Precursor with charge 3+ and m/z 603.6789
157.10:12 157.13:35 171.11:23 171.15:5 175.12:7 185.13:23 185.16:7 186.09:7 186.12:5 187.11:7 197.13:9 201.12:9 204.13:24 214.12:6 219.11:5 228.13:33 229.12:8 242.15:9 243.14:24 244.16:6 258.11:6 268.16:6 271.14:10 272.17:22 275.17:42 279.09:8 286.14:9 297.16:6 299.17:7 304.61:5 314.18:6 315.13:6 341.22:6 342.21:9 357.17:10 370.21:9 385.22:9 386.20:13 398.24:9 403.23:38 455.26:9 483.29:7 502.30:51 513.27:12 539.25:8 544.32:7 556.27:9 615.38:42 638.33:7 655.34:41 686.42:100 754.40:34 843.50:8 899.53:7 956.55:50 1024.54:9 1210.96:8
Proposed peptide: AAVQEGVVVGGGVALVQAGK [almost certain]
PTMs: none
Molecular formula: C79H137N23O25
Cleavages seen: 14 of 19
Protein match: Chaperonin GroEL (groEL, Q5LV15)
Organism: Ruegeria pomeroyi
Residues whose order the peaks leave open: A1-V3, E5-G6, G19-K20
Annotated peaks:
GV internal 157.10
AL-28 internal 157.13
AV internal 171.11
AL internal 185.13
y2-18 186.12
y2-17 187.11
y2 204.13
VGG internal 214.12
VQ internal 228.13
b3 242.15
QE internal 258.11
VGGG internal 271.14
y3 275.17
EGV internal 286.14
AVQ internal 299.17
QEG internal 315.13
LVQ internal 341.22
a4 342.21
VQE internal 357.17
b4 370.21
y4-18 385.22
y4-17 386.20
y4 403.23
y5 502.30
b6-17 539.25
b6 556.27
y6 615.38
b7 655.34
y7 686.42
b8 754.40
y10 899.53
y11 956.55
b12 1024.54

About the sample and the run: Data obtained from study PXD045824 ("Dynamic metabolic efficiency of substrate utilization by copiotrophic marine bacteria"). The study's record names Alteromonas macleodii and Ruegeria pomeroyi DSS-3. Experimental condition: strain: DSS-3; material: cells; medium: glucose + acetate. Enzyme: trypsin. Acquisition instrument: Orbitrap Fusion.